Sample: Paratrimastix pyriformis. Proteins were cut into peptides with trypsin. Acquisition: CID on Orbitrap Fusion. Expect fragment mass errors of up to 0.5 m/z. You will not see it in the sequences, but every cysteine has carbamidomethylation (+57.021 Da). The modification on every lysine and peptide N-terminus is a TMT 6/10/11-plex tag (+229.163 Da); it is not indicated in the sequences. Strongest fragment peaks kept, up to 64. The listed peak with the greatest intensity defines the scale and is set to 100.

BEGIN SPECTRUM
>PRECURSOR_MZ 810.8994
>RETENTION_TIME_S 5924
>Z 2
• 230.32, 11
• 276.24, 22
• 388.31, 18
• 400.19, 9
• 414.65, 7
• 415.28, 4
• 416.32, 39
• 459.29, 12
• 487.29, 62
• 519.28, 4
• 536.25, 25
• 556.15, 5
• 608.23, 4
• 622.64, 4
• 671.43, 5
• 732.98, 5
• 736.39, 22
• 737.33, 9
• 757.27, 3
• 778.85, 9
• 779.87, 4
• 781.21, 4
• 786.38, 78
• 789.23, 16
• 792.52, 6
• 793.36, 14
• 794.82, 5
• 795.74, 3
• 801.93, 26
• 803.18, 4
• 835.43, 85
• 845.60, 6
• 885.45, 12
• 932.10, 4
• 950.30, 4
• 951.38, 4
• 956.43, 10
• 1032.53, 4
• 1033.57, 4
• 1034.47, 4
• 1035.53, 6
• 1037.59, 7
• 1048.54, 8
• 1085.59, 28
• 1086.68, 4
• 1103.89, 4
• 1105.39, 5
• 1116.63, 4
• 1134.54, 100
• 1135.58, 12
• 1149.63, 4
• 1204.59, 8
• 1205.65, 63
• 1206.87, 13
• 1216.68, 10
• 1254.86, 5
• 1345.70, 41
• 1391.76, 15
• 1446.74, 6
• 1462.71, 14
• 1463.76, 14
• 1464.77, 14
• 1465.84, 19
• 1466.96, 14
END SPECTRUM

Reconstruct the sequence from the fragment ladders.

The precursor at m/z 810.8994 with charge 2+ has a neutral mass of 1619.784 Da.

y series, C-terminal end first, starting from the mass of water plus a proton (19.018):
y2 276.24: +257.22 = perhaps A + W, or C(+57.02) + P, or E + Q, or R + T (order unknown)
y4 536.25: +260.01 = perhaps E + M, or F + L/I, or L/I + M(+15.99), or P + Y (order unknown)
y6 736.39: +200.14 = perhaps A + E, or L/I + S, or T + V (order unknown)
y7 835.43: +99.04 = V
y9 1037.59: +202.16 = perhaps A + M, or D + S, or T + T (order unknown)
y10 1134.54: +96.95 = P
y11 1205.65: +71.11 = A
Going from the last y ion to the whole peptide (MH+): 415.14 = W with the terminal +229.16

b-ion ladder, read starting at the N-terminus, from a single proton (1.007):
b1 416.32: +415.31 = W with the terminal +229.16
b2 487.29: +70.97 = A
b4 671.43: +184.14 = perhaps A + L/I, or P + S (order unknown)
b5 786.38: +114.95 = D
b6 885.45: +99.07 = V
b7 956.43: +70.98 = A
b8 1085.59: +129.16 = E
b9 1216.68: +131.09 = M
b10 1345.70: +129.02 = E
b11 1446.74: +101.04 = T
Delta (MH+ - H2O - last b): 156.04 = R

The complement of y 1037.59 lies 87.22 from b 671.43: S

This spectrum was matched to WAPSDVAEMETR, which has a computed mass of 1619.782 Da.

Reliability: almost certain
Interpreted peaks:
1134.54: y(10)
835.43: y(7)
786.38: b(5)
1205.65: y(11)
487.29: b(2)
1345.70: b(10)
416.32: b(1)
1085.59: b(8)
801.93: precursor-H2O++
536.25: y(4)
276.24: y(2)
736.39: y(6)
388.31: a(1)
459.29: a(2)
885.45: b(6)
1135.58: y(10) iso1
956.43: b(7)
1216.68: b(9)
737.33: y(6) iso1
1037.59: y(9)
1446.74: b(11)
671.43: b(4)
1116.63: y(10)-H2O
1086.68: b(8) iso1